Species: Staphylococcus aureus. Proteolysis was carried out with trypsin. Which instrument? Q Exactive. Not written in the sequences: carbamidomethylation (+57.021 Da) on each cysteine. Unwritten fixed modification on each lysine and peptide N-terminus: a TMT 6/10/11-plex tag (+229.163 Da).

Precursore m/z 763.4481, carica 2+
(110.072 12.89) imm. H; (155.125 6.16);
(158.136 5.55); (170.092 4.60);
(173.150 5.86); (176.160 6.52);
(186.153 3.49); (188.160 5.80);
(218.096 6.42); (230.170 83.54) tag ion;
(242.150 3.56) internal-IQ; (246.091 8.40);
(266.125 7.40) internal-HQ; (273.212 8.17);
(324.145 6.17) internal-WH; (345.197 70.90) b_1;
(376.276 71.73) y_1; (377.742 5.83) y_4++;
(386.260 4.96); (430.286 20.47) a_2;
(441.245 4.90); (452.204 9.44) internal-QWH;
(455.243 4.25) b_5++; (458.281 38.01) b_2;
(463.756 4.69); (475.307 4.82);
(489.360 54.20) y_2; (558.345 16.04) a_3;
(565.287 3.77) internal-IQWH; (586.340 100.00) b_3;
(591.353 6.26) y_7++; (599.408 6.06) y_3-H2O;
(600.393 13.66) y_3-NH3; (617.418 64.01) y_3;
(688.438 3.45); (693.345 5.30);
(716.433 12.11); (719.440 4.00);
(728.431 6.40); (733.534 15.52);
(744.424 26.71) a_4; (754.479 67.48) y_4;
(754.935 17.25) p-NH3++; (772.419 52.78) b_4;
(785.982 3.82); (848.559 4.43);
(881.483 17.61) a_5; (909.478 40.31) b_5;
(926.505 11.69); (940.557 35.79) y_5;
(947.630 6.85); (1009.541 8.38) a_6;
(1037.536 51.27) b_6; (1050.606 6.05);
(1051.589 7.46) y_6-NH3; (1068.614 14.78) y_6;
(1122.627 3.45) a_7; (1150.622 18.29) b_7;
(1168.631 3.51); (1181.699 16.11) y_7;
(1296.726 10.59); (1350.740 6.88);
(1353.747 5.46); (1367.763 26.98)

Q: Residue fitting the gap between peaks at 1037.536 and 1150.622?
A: The step is 113.086; leucine or isoleucine (L/I) has residue mass 113.084 and matches it.

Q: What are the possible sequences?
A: DIQWHQIK
Reliability: 99%

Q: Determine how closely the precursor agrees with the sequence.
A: From the calculated m/z, 763.4482, an error of -0.1 ppm follows.

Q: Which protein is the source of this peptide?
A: Ribonuclease J 1 (rnj1, Q99V09), residues 521 to 528.

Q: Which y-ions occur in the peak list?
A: y1, y2, y3, y4, y5, y6 and y7.

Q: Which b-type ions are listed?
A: b1, b2, b3, b4, b5, b6 and b7.